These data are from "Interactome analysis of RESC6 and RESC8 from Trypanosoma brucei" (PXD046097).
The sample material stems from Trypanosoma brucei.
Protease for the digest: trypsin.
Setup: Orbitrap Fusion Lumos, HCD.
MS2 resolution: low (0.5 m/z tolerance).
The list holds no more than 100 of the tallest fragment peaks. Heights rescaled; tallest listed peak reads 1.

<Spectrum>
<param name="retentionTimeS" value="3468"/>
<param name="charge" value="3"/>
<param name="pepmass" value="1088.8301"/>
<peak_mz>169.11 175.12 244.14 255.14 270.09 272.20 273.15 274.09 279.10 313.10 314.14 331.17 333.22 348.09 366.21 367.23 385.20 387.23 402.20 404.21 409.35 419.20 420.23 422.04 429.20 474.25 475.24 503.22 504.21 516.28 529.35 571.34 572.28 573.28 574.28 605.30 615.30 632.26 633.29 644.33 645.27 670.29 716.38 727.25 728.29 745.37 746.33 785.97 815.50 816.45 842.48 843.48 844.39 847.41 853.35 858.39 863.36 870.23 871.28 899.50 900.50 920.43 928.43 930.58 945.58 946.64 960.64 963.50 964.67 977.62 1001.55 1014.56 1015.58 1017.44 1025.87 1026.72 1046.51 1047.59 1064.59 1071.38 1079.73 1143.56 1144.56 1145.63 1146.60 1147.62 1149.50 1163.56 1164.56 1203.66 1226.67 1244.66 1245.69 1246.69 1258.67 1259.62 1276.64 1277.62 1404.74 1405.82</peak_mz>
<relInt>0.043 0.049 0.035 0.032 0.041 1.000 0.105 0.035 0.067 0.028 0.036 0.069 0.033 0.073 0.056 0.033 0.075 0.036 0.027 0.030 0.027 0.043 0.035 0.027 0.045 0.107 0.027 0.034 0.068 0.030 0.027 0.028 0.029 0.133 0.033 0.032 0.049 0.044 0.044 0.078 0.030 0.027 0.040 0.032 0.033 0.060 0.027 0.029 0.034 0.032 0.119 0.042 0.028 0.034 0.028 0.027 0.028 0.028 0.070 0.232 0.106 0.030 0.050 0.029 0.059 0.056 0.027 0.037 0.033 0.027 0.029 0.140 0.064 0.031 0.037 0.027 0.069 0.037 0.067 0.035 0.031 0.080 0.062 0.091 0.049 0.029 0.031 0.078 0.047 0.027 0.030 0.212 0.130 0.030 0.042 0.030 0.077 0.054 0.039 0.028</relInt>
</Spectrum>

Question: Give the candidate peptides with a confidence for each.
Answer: SGVSPTDDGFTVIQSGEDDITEDGPTAVSDPR
Confidence: confident, 99%
Other possibilities: -

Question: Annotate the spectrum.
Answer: 175.12 [y1], 272.20 [y2], 387.23 [y3], 474.25 [y4], 573.28 [y5], 745.37 [y7], 842.48 [y8], 899.50 [y9], 1014.56 [y10], 1143.56 [y11], 1244.66 [y12], 244.14 [b3], 331.17 [b4], 529.35 [b6], 963.50 [b10], 1064.59 [b11], 1163.56 [b12], 1276.64 [b13], 1404.74 [b14], 255.14 [y2-NH3], 1046.51 [b11-H2O], 1145.63 [b12-H2O], 1258.67 [b13-H2O], 475.24 [y4 isotope], 574.28 [y5 isotope], 746.33 [y7 isotope], 843.48 [y8 isotope], 900.50 [y9 isotope], 1015.58 [y10 isotope], 1047.59 [b11-H2O isotope], 1144.56 [y11 isotope], 1146.60 [b12-H2O isotope], 1164.56 [b12 isotope], 1245.69 [y12 isotope], 1259.62 [b13-H2O isotope], 1277.62 [b13 isotope], 1405.82 [b14 isotope]

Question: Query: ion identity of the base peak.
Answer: m/z: 272.20 | Ion: y2 | Description: the last 2 residues (PR), charge 1+

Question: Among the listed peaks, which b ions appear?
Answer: b3, b4, b6, b10, b11, b12, b13 and b14.

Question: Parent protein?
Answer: Dynamin-type G domain-containing protein (Tb07.22O10.400, Q57XN3), residues 156 to 187.

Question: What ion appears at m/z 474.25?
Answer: The peak at m/z 474.25 belongs to y4, i.e. the last 4 residues (SDPR), charge 1+.